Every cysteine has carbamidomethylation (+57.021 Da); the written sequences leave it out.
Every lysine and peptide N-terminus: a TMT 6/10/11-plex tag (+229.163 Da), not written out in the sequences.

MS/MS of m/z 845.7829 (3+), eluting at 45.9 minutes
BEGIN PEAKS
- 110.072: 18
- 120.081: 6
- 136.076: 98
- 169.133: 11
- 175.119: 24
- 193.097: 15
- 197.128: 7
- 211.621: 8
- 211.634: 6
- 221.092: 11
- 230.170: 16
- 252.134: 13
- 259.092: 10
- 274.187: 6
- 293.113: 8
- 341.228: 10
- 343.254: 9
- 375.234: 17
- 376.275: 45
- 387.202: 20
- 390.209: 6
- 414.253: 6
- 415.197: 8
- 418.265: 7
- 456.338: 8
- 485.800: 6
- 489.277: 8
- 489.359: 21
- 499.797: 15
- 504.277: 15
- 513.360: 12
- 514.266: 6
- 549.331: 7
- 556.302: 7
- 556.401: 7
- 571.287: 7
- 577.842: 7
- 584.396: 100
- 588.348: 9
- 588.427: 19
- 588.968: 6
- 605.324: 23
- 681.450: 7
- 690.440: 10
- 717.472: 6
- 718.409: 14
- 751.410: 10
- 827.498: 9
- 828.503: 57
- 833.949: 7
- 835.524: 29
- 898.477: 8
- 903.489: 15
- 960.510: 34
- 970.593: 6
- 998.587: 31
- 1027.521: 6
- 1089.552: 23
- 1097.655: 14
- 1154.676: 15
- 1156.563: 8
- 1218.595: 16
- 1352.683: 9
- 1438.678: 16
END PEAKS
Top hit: LIGAPPGYVGYEEGGQLTETVR (very strong)
Mods: only the fixed ones
Chemical formula: C111[13C]4H180N27[15N]O36
Explained intensity: 62%
Backbone bonds with an ion: 19 of 21
Protein: Chaperone protein ClpB (clpB, A0ABX6NDD3)
Ions assigned:
| m/z | ion |
|---|---|
| 136.076 | imm(Y) |
| 175.119 | y1 |
| 193.097 | int. GY-CO |
| 221.092 | int. GY |
| 230.170 | tag ion |
| 252.134 | int. PPG |
| 259.092 | int. EE |
| 274.187 | y2 |
| 293.113 | int. YE |
| 343.254 | b1 |
| 375.234 | y3 |
| 415.197 | int. PPGY |
| 456.338 | b2 |
| 504.277 | y4 |
| 513.360 | b3 |
| 514.266 | int. PPGYV |
| 556.401 | a4 |
| 571.287 | int. PPGYVG |
| 584.396 | b4 |
| 605.324 | y5 |
| 681.450 | b5 |
| 718.409 | y6 |
| 835.524 | b7 |
| 903.489 | y8 |
| 960.510 | y9 |
| 970.593 | a8 |
| 998.587 | b8 |
| 1089.552 | y10 |
| 1097.655 | b9 |
| 1154.676 | b10 |
| 1218.595 | y11 |
| 1438.678 | y13 |

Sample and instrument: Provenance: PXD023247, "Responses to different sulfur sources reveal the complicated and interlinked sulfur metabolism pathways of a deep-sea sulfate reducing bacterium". The analysed material came from Oceanidesulfovibrio marinus. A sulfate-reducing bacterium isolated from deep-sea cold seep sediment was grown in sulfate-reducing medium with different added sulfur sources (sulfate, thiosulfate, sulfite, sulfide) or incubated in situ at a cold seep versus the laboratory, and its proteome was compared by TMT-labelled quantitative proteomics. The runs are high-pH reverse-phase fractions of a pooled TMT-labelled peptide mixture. Experimental condition: run type: fraction series; strain: CS1; material: cells. The peptides result from digestion with trypsin. Run on Q Exactive Plus, fragmented with HCD.